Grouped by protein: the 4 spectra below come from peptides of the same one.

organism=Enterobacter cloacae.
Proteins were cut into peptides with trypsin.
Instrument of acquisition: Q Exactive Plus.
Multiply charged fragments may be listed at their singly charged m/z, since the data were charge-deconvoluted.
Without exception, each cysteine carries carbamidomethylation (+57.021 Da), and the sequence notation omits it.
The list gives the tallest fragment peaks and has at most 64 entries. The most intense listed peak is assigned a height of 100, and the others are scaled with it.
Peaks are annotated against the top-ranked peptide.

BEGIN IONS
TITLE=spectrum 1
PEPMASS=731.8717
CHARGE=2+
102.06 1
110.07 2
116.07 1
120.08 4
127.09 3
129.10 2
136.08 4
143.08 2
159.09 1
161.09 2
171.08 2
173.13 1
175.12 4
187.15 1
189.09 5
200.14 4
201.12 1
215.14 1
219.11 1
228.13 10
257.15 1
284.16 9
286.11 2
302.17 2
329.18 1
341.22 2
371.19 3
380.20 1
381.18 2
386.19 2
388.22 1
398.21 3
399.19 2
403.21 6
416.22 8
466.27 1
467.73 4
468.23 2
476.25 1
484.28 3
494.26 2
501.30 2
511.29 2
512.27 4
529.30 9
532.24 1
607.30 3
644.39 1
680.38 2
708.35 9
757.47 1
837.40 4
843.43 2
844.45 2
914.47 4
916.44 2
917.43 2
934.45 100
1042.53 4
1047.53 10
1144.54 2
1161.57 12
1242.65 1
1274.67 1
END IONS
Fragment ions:
y1+ +R	175.12
y3+ +PM	403.21
y5+ +GF	607.30
y6+ +T	708.35
y7+ +E	837.40
y8+ +P	934.45
y8++	467.73
y9+ +L	1047.53
y10+ +N	1161.57
y11+ +L	1274.67
b2+ +ST	189.09
b3+ +L	302.17
b4+ +N	416.22
b5+ +L	529.30
y3-NH3+	386.19
y8-H2O+	916.44
y8-NH3+	917.43
y10-NH3+	1144.54
b2-H2O+	171.08
b3-H2O+	284.16
b4-H2O+	398.21
b4-NH3+	399.19
b5-H2O+	511.29
b5-NH3+	512.27
a2+	161.09
a4+	388.22
a5+	501.30
internal TL-CO	187.15
internal LN-CO	200.14
internal TL	215.14
internal LN	228.13
internal TLN	329.18
internal LNL	341.22
internal PETGF	532.24
imm E	102.06
imm F	120.08
Best hit: STLNLPETGFPMR (confident, 99%)

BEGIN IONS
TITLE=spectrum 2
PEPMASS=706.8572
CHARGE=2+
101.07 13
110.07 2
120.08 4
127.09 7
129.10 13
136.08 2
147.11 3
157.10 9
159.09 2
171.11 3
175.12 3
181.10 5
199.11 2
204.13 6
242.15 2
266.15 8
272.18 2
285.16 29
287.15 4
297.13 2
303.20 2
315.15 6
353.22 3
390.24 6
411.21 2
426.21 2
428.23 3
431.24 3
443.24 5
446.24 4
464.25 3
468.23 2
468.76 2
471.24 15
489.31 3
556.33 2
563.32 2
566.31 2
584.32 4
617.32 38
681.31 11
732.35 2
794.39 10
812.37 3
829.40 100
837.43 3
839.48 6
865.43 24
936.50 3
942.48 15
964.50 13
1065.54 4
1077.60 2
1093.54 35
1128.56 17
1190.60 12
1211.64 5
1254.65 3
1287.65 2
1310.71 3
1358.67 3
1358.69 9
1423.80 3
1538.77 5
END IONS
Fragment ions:
y1+ +R	175.12
y4+ +GQA	431.24
y5+ +W	617.32
y6+ +D	732.35
y7+ +P	829.40
y8+ +I	942.48
y9+ +W	1128.56
b2+ +GV	157.10
b3+ +Q	285.16
b4+ +W	471.24
b5+ +I	584.32
y7-NH3+	812.37
b5-H2O+	566.31
a2+	129.10
a4+	443.24
a5+	556.33
internal QW-CO	287.15
internal QW	315.15
imm Q	101.07
imm W	159.09
Best hit: GVQWIPDWGQAR (confident, 99%)

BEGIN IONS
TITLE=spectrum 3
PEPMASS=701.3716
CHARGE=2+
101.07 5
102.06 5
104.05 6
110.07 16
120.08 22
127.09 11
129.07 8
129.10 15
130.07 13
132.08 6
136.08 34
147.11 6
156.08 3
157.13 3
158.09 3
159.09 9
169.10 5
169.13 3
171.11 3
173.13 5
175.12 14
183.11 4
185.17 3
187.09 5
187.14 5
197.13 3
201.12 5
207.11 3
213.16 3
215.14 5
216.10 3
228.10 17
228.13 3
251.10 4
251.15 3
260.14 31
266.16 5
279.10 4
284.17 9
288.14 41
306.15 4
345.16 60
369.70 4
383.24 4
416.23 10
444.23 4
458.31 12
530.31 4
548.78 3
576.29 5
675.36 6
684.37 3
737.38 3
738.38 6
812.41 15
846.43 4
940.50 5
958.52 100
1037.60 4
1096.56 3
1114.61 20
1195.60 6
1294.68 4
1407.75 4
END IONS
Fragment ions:
y1+ +K	147.11
y2+ +H	284.17
y3+ +V	383.24
y4+ +F	530.31
y8+	958.52
y10+ +GV	1114.61
b2+ +TW	288.14
b3+ +G	345.16
b4+ +V	444.23
y1-H2O+	129.10
y2-H2O+	266.16
y8-H2O+	940.50
a2+	260.14
a4+	416.23
internal VP-CO	169.13
internal SL-CO	173.13
internal SL-H2O	183.11
internal VP	197.13
internal SL	201.12
internal PMSLF	576.29
internal PMSLFV	675.36
imm M	104.05
imm H	110.07
imm F	120.08
imm W	159.09
Best hit: TWGVPMSLFVHK (confident, 99%)

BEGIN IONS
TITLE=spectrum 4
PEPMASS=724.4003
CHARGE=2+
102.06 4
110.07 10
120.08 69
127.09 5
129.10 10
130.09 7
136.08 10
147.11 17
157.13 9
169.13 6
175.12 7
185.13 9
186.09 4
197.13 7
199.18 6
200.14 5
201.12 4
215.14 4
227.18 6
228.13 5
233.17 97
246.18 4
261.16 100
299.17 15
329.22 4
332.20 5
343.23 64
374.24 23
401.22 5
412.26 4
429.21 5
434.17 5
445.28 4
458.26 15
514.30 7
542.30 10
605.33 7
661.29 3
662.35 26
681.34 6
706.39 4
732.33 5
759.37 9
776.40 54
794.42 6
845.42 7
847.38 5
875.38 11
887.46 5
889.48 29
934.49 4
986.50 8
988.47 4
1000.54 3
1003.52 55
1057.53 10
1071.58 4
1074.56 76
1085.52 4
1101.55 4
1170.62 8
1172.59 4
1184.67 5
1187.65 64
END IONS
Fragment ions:
y1+ +K	147.11
y2+ +V	246.18
y3+ +P	343.23
y4+ +D	458.26
y5+ +F	605.33
y6+ +G	662.35
y7+ +N	776.40
y8+ +L	889.48
y9+ +N	1003.52
y10+ +A	1074.56
y11+ +L	1187.65
b2+ +FL	261.16
b3+ +L	374.24
b4+ +A	445.28
y1-H2O+	129.10
y1-NH3+	130.09
y7-NH3+	759.37
y9-NH3+	986.50
y10-NH3+	1057.53
y11-NH3+	1170.62
b5-NH3+	542.30
a2+	233.17
internal LA-CO	157.13
internal PV-CO	169.13
internal LA	185.13
internal AN	186.09
internal PV	197.13
internal LL-CO	199.18
internal NL-CO	200.14
internal LL	227.18
internal NL	228.13
internal LAN	299.17
internal LLAN	412.26
internal NGFD	434.17
imm F	120.08
Best hit: FLLANLNGFDPVK (confident, 99%)

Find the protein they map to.
Isoleucine--tRNA ligase (ileS, A0A7H8U9I7).

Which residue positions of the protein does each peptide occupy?
STLNLPETGFPMR (6-18), GVQWIPDWGQAR (440-451), TWGVPMSLFVHK (469-480), FLLANLNGFDPVK (661-673).

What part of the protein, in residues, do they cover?
The peptides include 50 of the 938 residues of the protein (5%).